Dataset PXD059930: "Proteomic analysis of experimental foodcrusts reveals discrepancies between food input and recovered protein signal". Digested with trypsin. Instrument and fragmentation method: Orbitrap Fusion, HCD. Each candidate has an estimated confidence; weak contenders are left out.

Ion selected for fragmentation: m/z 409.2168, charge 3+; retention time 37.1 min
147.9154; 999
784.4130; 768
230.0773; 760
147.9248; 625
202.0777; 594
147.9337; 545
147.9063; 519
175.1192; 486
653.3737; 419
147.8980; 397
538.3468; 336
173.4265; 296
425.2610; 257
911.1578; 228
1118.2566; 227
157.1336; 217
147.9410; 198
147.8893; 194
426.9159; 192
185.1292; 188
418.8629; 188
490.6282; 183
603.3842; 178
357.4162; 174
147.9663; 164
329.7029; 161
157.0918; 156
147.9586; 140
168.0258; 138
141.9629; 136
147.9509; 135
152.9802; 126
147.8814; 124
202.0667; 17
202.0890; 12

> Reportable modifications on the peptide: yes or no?
Modifications to report: none.

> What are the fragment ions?
175.1192 y(1) +R
425.2610 y(3) +LH
538.3468 y(4) +I
653.3737 y(5) +D
784.4130 y(6) +M

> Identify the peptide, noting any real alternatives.
#1 IDNVMDILHR, firm

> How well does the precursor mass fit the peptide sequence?
+0.1 ppm, based on a calculated m/z of 409.2168.

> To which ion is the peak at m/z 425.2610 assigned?
The peak at m/z 425.2610 is the ion y(3), which here means the last 3 residues (LHR), charge 1+.